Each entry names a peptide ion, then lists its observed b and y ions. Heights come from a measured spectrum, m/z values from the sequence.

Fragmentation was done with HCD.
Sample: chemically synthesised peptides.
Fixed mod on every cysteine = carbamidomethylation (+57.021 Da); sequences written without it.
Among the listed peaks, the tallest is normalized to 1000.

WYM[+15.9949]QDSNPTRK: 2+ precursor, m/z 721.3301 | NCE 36
> 147.113 31 [y(1)]
> 303.214 42 [y(2)]
> 350.150 250 [b(2)]
> 473.241 21 [y(8)(2+)]
> 497.185 115 [b(3)]
> 501.314 656 [y(4)]
> 546.759 219 [y(9)(2+)]
> 615.357 198 [y(5)]
> 628.290 104 [y(10)(2+)]
> 702.389 1000 [y(6)]
> 817.416 646 [y(7)]
> 945.475 823 [y(8)]
> 1092.510 333 [y(9)]
> 1255.574 125 [y(10)]

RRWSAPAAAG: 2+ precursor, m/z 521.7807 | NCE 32
> 147.076 417 [y(2)]
> 218.114 83 [y(3)]
> 313.210 83 [b(2)]
> 329.183 83 [b(5)(2+)]
> 377.709 250 [b(6)(2+)]
> 386.203 333 [y(5)]
> 413.228 667 [b(7)(2+)]
> 448.746 1000 [b(8)(2+)]
> 484.265 583 [b(9)(2+)]
> 657.358 167 [b(5)]
> 825.448 83 [b(7)]
> 896.485 167 [b(8)]

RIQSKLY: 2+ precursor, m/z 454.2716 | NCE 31
> 182.081 240 [y(1)]
> 270.192 30 [b(2)]
> 295.165 190 [y(2)]
> 307.193 30 [b(5)(2+)]
> 363.735 730 [b(6)(2+)]
> 398.251 200 [b(3)]
> 485.283 330 [b(4)]
> 613.378 1000 [b(5)]
> 726.462 150 [b(6)]

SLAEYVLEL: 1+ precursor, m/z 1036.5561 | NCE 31
> 132.102 80 [y(1)]
> 201.123 290 [b(2)]
> 261.145 90 [y(2)]
> 272.160 420 [b(3)]
> 401.203 1000 [b(4)]
> 564.266 690 [b(5)]
> 663.335 510 [b(6)]

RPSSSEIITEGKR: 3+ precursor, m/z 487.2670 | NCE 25
> 295.666 214 [y(5)(2+)]
> 352.208 214 [y(6)(2+)]
> 360.235 143 [y(3)]
> 379.196 143 [b(7)(2+)]
> 408.751 71 [y(7)(2+)]
> 486.261 143 [b(9)(2+)]
> 489.278 286 [y(4)]
> 590.326 1000 [y(5)]
> 644.300 714 [b(6)]
> 703.410 357 [y(6)]
> 757.384 786 [b(7)]
> 870.468 143 [b(8)]

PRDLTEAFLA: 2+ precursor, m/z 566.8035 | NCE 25
> 203.139 350 [y(2)]
> 350.207 40 [y(3)]
> 356.685 30 [b(6)(2+)]
> 392.203 310 [b(7)(2+)]
> 465.738 510 [b(8)(2+)]
> 482.272 10 [b(4)]
> 522.280 220 [b(9)(2+)]
> 583.320 30 [b(5)]
> 712.362 80 [b(6)]
> 783.400 430 [b(7)]
> 930.468 1000 [b(8)]
> 1043.552 20 [b(9)]